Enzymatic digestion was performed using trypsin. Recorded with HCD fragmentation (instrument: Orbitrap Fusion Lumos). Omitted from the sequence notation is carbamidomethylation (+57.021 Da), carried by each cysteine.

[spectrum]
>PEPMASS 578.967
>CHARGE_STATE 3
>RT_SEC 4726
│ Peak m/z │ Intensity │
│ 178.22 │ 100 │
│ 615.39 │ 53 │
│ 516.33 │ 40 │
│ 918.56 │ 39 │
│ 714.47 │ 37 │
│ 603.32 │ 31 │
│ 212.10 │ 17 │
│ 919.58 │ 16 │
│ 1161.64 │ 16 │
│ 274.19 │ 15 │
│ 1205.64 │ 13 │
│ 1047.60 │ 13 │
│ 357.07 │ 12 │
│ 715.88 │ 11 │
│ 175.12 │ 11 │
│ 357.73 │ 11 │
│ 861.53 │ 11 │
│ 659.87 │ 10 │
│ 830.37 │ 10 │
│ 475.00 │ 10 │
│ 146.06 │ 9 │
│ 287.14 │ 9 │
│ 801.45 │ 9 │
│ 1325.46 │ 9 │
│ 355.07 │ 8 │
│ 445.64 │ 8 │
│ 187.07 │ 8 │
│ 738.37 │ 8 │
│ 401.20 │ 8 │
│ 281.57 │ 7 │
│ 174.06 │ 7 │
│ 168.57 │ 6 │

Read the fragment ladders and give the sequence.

The precursor appears at m/z 578.967 with charge 3+; its neutral mass is 1733.879 Da.

In the y series, reading runs from the C-terminus and begins at water plus a proton (19.018):
y1 175.12: +156.10 = R
y2 274.19: +99.07 = V
y? 516.33: +242.14 = a gap (could be E + L/I, or K + N, in either order)
y? 615.39: +99.06 = V
y? 714.47: +99.08 = V
y? 861.53: +147.06 = F
y? 918.56: +57.03 = G
y? 1047.60: +129.04 = E
y? 1161.64: +114.04 = tentatively N, or G + G
Whole peptide (MH+) minus the last y ion: 573.25 = a gap (residues unknown)

b series, N-terminal residue first, counted from a proton (1.007):
b1 174.06: +173.05 = M with the terminal +42.01
b2 287.14: +113.08 = L/I

Between the cleavages of b 287.14 and y 1161.64, by the precursor mass: 287.11 = a gap (could be T + W, in either order)

Putting the steps together: [Acetyl]-ML<287.11><114.04>EGFVV<242.14>VR. This is not a full sequence. I and L are not distinguished.

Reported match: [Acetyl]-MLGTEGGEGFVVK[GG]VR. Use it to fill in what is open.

287.11 = GTE (calculated 287.112)
114.04 = GG (calculated 114.043)
242.14 = K[GG] (calculated 242.138)
The peptide's calculated mass is 1733.877 Da.

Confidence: 99%
Peak assignments: y1 (175.12), y2 (274.19), y3 (516.33), y4 (615.39), y5 (714.47), y5^2 (357.73), y6 (861.53), y7 (918.56), y8 (1047.60), y10 (1161.64), b1 (174.06), b2 (287.14), y13-18^2 (715.88), a1 (146.06), internal EG (187.07), internal LGTE (401.20)